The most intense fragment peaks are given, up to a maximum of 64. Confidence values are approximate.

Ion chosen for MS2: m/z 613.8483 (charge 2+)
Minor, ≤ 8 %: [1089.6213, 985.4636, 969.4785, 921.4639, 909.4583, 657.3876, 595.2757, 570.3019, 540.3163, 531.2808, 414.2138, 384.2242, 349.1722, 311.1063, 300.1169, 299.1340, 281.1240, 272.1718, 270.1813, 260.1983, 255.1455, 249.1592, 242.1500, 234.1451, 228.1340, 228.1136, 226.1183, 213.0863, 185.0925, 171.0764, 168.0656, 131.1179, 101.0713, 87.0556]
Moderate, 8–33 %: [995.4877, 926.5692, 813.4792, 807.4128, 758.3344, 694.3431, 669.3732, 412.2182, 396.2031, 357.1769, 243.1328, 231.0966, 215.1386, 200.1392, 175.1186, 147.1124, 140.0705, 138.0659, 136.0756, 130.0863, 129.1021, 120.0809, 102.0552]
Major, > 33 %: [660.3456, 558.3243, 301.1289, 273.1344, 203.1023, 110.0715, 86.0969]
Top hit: HYLGVVPGSGIK [99%]
Chemical formula: C57H91N15O15
Calculated monoisotopic mass: 1225.6819 Da
Mass error: +0.1 ppm
Intensity explained: 58%
Bond coverage: 7 of 11
Measured neutral mass: 1225.682 Da
Order taken from the database: G4-V5, P7-G10
Fragment matches: 86.0969 (immonium L/I) | 110.0715 (immonium H) | 129.1021 (y1-18) | 130.0863 (y1-17) | 136.0756 (immonium Y) | 147.1124 (y1) | 260.1983 (y2) | 270.1813 (int. LGV) | 273.1344 (a2) | 299.1340 (int. PGSG) | 301.1289 (b2) | 396.2031 (b3-18) | 412.2182 (int. PGSGI) | 414.2138 (b3) | 540.3163 (y6-18) | 558.3243 (y6) | 570.3019 (b5) | 657.3876 (y7) | 669.3732 (b6) | 813.4792 (y9) | 926.5692 (y10) | 1089.6213 (y11)
Likely interfering peptide: LENIYM[Oxidation]VDSK (2+, m/z 614.30): 234.1451 (y2) | 243.1328 (b2) | 349.1722 (y3) | 357.1769 (b3) | 595.2757 (y5) | 758.3344 (y6) | 985.4636 (y8)

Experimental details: Digestion enzyme: trypsin. Instrument of acquisition: Q Exactive.